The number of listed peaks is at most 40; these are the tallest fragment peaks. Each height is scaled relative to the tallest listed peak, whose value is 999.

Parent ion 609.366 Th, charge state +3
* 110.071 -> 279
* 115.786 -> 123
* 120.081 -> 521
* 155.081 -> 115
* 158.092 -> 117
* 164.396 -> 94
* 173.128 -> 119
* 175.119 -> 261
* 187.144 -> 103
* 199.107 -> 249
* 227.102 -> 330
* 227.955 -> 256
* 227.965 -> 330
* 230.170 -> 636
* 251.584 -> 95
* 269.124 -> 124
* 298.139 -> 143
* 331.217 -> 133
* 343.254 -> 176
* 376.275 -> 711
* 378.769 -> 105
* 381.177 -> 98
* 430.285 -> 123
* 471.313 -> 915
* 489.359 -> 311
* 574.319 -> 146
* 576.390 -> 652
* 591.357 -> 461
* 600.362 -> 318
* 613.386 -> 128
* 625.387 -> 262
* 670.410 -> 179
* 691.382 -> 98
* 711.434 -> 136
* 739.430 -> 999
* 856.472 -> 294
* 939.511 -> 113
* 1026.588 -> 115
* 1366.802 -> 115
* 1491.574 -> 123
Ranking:
1. (+229.16)-LQPGNPEATLSLK(+229.16), 99%
Calculated monoisotopic mass: 1825.0715 Da
Explained intensity: 48%
Cleavages seen: 7 of 12
Source protein: AP complex subunit beta (AP-1-2beta, Q24253)
Species: Drosophila melanogaster
Measured neutral mass: 1825.076 Da
Residues the ladder does not order: P3-G4, P6-L10
Explained peaks:
739.430 b5
471.313 b2
376.275 y1
576.390 y3
230.170 tag ion
489.359 y2
625.387 b4
343.254 b1
298.139 int PEA
711.434 a5
269.124 int PGN

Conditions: Organism of origin: Drosophila melanogaster. Recorded for this sample: material: embryos; time: 18-24 h after egg laying; extract: anti-HA immunoprecipitation; mixed conditions: BRWD3-HA IP and Oregon-R control IP, 3 replicates each. Protein digestion was performed with trypsin. Instrument used: Orbitrap Fusion. Fragmentation used: HCD.